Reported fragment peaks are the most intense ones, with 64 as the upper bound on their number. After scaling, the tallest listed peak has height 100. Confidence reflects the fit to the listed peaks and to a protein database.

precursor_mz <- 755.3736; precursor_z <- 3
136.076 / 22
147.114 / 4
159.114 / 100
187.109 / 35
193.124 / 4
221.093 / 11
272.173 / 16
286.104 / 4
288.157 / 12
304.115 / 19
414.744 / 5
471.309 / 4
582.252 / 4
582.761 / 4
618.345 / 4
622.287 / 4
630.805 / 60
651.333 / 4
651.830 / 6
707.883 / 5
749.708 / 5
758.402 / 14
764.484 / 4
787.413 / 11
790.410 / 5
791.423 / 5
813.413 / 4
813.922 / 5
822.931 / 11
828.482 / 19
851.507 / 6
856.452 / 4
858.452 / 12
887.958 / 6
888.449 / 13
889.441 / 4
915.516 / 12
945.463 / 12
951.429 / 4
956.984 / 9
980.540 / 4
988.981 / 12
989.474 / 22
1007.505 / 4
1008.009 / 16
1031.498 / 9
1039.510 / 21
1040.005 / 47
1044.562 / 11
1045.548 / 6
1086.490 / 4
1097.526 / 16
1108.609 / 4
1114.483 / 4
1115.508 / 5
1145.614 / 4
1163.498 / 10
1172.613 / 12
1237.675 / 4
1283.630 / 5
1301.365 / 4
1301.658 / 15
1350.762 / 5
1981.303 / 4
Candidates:
* SVTSDMQTIEQESPIM(ox)AKPR	0.99
Formula: C93H158N26O35S2
Mass error: +7.3 ppm
Bonds covered: 14 of 19
Species: Homo sapiens
Stretches of unproven order: S1-V2, M6-Q7, P14-I15, A17-K18, P19-R20
Peak identities: 159.114 a2, 187.109 b2, 272.173 y2, 286.104 int. TSD-H2O, 288.157 b3, 304.115 int. TSD, 414.744 y7 2+, 471.309 y4, 618.345 y5, 651.333 y11 2+, 651.830 y11 2+ isotope, 707.883 y12 2+, 749.708 precursor-NH3 3+, 758.402 y13 2+, 764.484 y7-CH4SO, 813.413 y14-H2O 2+, 813.922 y14-NH3 2+, 828.482 y7, 887.958 y15 2+, 915.516 y8, 945.463 y16 2+, 956.984 y17-CH4SO 2+, 988.981 y17 2+, 989.474 y17 2+ isotope, 1007.505 y18-CH4SO 2+, 1039.510 y18 2+, 1040.005 y18 2+ isotope, 1044.562 y9, 1172.613 y10, 1301.658 y11

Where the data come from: The sample was obtained from Homo sapiens. Peptide fragmentation: HCD.